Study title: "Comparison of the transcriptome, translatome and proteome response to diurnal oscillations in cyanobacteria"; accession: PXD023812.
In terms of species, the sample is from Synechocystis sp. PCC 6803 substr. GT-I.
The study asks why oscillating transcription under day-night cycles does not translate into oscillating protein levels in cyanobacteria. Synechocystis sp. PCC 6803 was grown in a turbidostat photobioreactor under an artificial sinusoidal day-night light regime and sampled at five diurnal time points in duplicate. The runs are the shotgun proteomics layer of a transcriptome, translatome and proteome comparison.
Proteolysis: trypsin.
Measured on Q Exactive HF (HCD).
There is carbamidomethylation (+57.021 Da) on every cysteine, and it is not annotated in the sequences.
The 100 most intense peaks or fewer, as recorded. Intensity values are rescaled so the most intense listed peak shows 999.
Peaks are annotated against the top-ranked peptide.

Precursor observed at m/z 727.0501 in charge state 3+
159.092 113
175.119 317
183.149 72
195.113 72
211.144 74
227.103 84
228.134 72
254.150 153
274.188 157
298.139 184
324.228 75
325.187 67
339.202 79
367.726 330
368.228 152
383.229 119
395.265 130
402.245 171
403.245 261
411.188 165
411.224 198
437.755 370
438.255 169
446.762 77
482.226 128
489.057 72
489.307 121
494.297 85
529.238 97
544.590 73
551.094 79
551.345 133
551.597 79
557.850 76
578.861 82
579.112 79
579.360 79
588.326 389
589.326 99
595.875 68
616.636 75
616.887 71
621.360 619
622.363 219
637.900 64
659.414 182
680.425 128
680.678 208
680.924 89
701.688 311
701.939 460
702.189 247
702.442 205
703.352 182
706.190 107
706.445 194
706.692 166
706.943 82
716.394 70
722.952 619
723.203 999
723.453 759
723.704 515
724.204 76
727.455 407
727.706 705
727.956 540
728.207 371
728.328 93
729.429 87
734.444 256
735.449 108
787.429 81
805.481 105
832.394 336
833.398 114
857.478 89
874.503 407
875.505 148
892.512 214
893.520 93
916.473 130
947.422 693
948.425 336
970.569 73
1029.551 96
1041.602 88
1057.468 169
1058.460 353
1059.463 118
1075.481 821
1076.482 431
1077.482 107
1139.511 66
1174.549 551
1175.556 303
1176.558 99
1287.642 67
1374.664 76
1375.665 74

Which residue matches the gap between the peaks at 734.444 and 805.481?
The residue matching the gap of 71.037 is alanine (A), residue mass 71.037.

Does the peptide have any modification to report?
No, nothing to report.

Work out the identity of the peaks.
y1	175.119
y2	274.188
y3	402.245
y4	588.326
y5	703.352
y6	832.394
y7	947.422
y8	1075.481
y9	1174.549
y10	1287.642
y11	1374.664
b2	227.103
b3	298.139
b4	411.224
b6	621.360
b7	734.444
b8	805.481
b9	892.512
y8-H2O	1057.468
y8-NH3	1058.460
y8-H2O++	529.238
b9-H2O	874.503
a4	383.229
int LP-CO	183.149
int LP	211.144
int VQ	228.134
int LPL	324.228
int ALPL	395.265
imm. W	159.092
y4 isotope	589.326
b6 isotope	622.363
b7 isotope	735.449
y6 isotope	833.398
b9-H2O isotope	875.505
b9 isotope	893.520
y7 isotope	948.425
y8-NH3 isotope	1059.463
y8 isotope	1076.482
y8 2nd isotope	1077.482
y9 isotope	1175.556
y9 2nd isotope	1176.558
y11 isotope	1375.665

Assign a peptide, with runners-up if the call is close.
PEALPLLASLVQDEDWQVR
Probability: 99%
Not ruled out: none